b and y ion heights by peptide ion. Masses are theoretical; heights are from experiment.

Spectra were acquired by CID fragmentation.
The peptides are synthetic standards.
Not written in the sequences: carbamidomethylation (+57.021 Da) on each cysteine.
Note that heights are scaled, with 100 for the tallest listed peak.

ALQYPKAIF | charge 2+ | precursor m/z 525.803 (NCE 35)
166.086 30 y1
185.128 8 b2
279.170 4 y2
313.187 16 b3
386.721 1 b7^2
433.742 50 y7^2
443.263 18 b8^2
476.250 17 b4
478.302 2 y4
490.284 3 y8^2
573.303 2 b5
575.355 27 y5
701.398 2 b6
738.419 35 y6
772.435 14 b7
866.477 14 y7
885.519 100 b8

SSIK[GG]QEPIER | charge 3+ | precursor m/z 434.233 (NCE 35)
175.071 11 b2
257.653 69 y4^2
265.650 2 b4^2
288.155 3 b3
304.162 8 y2
322.174 3 y5^2
329.680 7 b5^2
386.203 14 y6^2
394.201 75 b6^2
417.246 12 y3
442.727 2 b7^2
499.269 2 b8^2
507.272 20 y7^2
514.298 100 y4
530.293 8 b4
563.814 50 y8^2
607.330 3 y9^2
643.341 9 y5
658.352 5 b5
771.400 1 y6
787.394 14 b6

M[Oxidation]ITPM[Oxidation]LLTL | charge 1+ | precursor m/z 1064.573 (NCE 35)
459.318 3 y4
606.263 5 b5
703.406 100 y6
719.347 19 b6
804.454 34 y7
832.431 86 b7
933.478 51 b8

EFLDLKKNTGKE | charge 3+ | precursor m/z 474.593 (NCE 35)
148.060 9 y1
274.637 4 y5^2
276.155 3 y2
277.118 6 b2
333.177 7 y3
338.685 18 y6^2
373.708 9 b6^2
402.732 36 y7^2
434.225 12 y4
437.755 3 b7^2
459.274 63 y8^2
494.777 1 b8^2
505.229 3 b4
516.788 100 y9^2
548.267 19 y5
573.330 42 y10^2
573.811 34 b10^2
618.313 3 b5
637.859 48 b11^2
646.864 18 y11^2
676.362 6 y6

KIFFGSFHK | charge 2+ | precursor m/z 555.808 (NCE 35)
242.186 8 b2
284.172 2 y2
361.685 3 y6^2
389.255 6 b3
431.240 2 y3
435.219 5 y7^2
482.756 10 b8^2
491.761 38 y8^2
518.272 4 y4
536.323 7 b4
575.294 19 y5
593.345 2 b5
680.377 2 b6
722.362 28 y6
827.445 10 b7
869.430 100 y7
964.504 37 b8
982.515 63 y8